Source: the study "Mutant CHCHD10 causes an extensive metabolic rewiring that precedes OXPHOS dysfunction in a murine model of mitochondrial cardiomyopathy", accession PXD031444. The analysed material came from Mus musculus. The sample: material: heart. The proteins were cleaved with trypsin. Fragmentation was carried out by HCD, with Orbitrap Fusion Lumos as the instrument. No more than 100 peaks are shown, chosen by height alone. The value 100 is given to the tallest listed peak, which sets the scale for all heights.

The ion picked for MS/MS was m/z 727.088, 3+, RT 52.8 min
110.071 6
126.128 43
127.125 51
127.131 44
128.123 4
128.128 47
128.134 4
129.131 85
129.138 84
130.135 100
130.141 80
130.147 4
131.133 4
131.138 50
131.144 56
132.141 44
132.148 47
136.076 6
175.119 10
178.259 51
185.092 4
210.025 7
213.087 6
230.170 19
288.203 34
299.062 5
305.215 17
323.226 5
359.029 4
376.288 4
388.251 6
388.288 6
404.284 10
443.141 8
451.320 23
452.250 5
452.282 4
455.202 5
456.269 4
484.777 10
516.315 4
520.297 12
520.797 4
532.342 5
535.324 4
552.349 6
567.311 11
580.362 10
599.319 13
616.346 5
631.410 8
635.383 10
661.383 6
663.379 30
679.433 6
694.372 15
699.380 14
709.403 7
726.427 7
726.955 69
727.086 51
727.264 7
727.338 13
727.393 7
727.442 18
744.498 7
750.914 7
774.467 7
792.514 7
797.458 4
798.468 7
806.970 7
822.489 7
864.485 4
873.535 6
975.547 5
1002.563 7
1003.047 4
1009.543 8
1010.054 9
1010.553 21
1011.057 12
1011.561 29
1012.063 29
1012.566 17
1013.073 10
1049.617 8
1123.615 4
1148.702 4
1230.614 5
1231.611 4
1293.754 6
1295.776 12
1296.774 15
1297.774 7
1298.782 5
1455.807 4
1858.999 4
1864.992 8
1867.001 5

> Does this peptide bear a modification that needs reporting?
Yes, it has a TMTpro tag on the N-terminus, a TMTpro tag on K4 and a TMTpro tag on K11.

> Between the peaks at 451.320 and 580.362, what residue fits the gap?
The gap is 129.042, which matches glutamate (E), residue mass 129.043.

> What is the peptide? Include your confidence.
(tmtpro)-FDGK(tmtpro)SEDLVEK(tmtpro) [99%]

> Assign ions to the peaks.
reporter at 130.135; reporter at 129.131; reporter at 129.138; reporter at 130.141; reporter at 131.144; reporter at 127.125; precursor+++ at 727.086; reporter at 131.138; reporter at 128.128; reporter at 132.148; reporter at 132.141; reporter at 127.131; reporter at 126.128; y1 at 451.320; whole tag at 305.215; b7++ at 694.372; b2 at 567.311; y2 at 580.362; b8++ at 750.914; y9-NH3++ at 798.468; y9++ at 806.970; y4 at 792.514; y4-NH3++ at 388.251; y3 at 679.433; y10++ at 864.485; reporter at 130.147; y7 at 1123.615; reporter at 128.134; b1 at 452.282; reporter at 131.133; reporter at 128.123
Likely co-fragmented peptide: (tmtpro)-VQVLEEK(tmtpro) (2+), giving b2 at 532.342; b3 at 631.410; y3 at 709.403; b4 at 744.498; y4 at 822.489; b5 at 873.535; y6 at 1049.617